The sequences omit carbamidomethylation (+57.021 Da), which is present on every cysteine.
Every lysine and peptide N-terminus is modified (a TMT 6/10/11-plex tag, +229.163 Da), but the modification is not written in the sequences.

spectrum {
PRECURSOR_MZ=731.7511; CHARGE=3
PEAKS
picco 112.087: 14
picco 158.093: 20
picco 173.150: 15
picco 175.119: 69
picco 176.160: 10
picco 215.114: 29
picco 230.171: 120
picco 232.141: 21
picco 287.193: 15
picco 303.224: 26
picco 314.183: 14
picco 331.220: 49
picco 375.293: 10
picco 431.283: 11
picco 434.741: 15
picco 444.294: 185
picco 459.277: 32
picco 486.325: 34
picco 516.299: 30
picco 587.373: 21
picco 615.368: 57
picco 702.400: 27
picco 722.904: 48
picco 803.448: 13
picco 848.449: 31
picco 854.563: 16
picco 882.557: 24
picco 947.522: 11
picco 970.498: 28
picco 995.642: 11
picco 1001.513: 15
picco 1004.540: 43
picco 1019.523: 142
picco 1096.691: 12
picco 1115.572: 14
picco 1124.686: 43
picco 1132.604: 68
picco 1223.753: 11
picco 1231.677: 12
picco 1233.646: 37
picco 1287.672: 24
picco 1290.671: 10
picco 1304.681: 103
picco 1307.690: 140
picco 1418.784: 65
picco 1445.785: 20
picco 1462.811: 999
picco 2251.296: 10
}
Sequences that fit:
* AKSHLEVPLEENVNR [0.90]
Modified residues: only the fixed ones
Molecular formula: C90[13C]8H163N25[15N]2O29
Theoretical neutral mass: 2192.2319 Da
Precursor error: -0.2 ppm
Explained intensity: 13%
Protein match: Coiled-coil domain-containing protein 124 (CCDC124, Q96CT7)
Residues: 120-134
Precursor neutral mass: 2192.231 Da
Identified fragments: 112.087: R-NH3 immonium | 158.093: y1-NH3 | 175.119: y1 | 230.171: cleaved tag | 854.563: a4 | 882.557: b4 | 970.498: y8 | 995.642: b5 | 1096.691: a6 | 1124.686: b6 | 1223.753: b7

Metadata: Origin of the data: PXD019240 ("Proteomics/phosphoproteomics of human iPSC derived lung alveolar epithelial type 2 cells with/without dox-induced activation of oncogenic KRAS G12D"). Species: Homo sapiens. Recorded for this sample: strain: iPSC line with NKX2-1 GFP and SFTPC tdTomato reporters; material: iPSC-derived alveolar epithelial type 2 cells; genotype: doxycycline-inducible KRAS G12D in AAVS1; extract: whole proteome; tmt mix: doxycycline vs vehicle. Digestion enzyme: trypsin. Data acquired on Q Exactive HF-X. These are deconvoluted peaks, so an ion of higher charge, the precursor included, can appear at its 1+ m/z.